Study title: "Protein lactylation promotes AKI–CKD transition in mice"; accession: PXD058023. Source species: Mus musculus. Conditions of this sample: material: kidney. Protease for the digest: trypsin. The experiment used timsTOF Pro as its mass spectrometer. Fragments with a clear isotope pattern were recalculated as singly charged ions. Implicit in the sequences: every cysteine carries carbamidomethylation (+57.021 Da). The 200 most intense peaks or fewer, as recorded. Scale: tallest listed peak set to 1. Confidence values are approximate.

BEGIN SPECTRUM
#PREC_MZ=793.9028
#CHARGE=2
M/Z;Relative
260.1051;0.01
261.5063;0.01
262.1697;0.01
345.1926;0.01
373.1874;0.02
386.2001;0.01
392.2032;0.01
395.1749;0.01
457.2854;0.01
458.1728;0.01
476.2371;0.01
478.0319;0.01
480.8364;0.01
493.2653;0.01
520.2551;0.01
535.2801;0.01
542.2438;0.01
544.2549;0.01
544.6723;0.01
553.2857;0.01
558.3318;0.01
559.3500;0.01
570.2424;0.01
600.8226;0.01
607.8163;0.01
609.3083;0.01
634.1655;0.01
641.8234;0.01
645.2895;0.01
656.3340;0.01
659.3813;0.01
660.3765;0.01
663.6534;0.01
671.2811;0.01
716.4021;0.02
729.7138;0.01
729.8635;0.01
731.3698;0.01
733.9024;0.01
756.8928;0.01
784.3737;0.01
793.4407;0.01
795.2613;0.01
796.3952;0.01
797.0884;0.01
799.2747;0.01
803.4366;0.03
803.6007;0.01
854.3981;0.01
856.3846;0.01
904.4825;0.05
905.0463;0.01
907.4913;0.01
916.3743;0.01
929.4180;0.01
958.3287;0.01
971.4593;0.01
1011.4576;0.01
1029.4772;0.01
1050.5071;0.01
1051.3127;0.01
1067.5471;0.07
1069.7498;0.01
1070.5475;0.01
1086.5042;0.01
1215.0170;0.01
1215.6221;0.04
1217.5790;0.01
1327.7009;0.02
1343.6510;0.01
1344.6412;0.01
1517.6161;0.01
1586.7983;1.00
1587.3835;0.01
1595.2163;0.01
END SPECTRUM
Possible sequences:
  GAMIFYTSGTTGRPK [0.99]
Modified residues: none | Chemical formula: C70H111N19O21S | Theoretical neutral mass: 1585.7923 Da | Intensity explained: 83% | Backbone bonds with an ion: 11 of 14 | Neutral mass: 1585.791 Da | Order not fixed by the main ion series: G1-A2, G12-R13, P14-K15
Identified fragments:
y4	457.29
y5	558.33
y6	659.38
y7	716.40
y8	803.44
y9	904.48
y10	1067.55
y11^2	607.82
y12	1327.70
y13^2	729.86
b3	260.11
b4	373.19
b5	520.26
b7	784.37
b10	1029.48
b13	1343.65
y10-17	1050.51
b10-18	1011.46
a4	345.19
precursor	1586.80